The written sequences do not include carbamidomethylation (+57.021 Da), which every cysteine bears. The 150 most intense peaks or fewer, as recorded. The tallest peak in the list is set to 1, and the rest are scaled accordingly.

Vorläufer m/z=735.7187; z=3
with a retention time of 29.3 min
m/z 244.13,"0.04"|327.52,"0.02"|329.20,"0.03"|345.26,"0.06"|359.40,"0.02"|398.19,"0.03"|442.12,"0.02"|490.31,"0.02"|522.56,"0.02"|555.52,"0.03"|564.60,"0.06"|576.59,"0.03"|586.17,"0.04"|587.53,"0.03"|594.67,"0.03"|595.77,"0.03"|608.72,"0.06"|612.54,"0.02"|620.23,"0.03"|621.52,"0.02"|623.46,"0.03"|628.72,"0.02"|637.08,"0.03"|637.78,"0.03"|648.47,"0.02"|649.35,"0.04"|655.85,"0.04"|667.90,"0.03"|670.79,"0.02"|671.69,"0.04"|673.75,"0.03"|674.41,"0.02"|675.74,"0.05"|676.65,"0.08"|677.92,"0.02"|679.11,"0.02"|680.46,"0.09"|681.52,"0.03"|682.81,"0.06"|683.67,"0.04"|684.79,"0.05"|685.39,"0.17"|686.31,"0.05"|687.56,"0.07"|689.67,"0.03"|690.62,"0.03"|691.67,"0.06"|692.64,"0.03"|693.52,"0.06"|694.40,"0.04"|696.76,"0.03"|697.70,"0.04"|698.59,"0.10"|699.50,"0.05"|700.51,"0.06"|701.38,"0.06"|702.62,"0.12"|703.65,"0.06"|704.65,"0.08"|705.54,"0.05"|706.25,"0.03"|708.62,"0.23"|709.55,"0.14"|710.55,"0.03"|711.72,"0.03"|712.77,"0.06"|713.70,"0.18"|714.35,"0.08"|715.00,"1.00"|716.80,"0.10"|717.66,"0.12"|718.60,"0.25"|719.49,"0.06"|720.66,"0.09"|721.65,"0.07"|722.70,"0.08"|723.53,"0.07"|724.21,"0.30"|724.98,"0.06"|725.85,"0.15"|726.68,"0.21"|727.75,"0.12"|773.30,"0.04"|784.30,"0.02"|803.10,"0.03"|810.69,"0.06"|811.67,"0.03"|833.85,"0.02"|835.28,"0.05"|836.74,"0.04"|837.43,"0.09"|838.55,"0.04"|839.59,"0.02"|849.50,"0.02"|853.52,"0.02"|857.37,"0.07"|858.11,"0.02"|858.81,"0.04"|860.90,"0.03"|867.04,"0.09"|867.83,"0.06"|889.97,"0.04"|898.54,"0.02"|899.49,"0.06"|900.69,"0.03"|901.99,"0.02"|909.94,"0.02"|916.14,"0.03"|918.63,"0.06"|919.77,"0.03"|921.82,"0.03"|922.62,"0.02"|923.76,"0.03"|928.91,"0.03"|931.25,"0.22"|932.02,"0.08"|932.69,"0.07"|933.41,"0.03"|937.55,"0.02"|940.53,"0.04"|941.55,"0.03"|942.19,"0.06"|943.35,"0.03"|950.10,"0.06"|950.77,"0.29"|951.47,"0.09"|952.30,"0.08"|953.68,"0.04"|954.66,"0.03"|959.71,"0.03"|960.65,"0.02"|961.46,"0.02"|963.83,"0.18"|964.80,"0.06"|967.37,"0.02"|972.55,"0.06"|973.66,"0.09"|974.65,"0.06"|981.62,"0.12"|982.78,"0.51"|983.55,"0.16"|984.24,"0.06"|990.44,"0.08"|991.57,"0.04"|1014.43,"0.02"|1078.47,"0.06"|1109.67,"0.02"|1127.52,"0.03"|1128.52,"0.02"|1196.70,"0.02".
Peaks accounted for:
ion	m/z
y2 +PK	244.13
y3 +T	345.26
y9	990.44
y12^2 +LQH	685.39
y17^2	982.78
b7	837.43
b9 +LQ	1078.47
b12^2 +HGS	680.46
b15^2 +LFL	867.04
b16^2 +K	931.25
b17^2 +T	981.62
y17-18^2 or y9-17	973.66
b7 isotope	838.55
y9 isotope	991.57
Interpretation: LKGEM[Oxidation]M[Oxidation]DLQHGSLFLKTPK (confidence 99%)
Theoretical neutral mass: 2204.1333 Da
Share of listed intensity explained: 17%
Source protein: L-lactate dehydrogenase A chain (Ldha, P06151)
Protein's organism: Mus musculus
Stretches of unproven order: L1-K2, G3-D7, L8-Q9, G11-S12, L13-L15, P18-K19

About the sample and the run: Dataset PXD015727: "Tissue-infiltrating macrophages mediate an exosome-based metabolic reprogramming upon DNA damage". The sample was taken from Mus musculus. Peptides were generated by digestion with trypsin. The mass spectrometer used for acquisition was LTQ Orbitrap. Expect fragment mass errors of up to 0.5 m/z.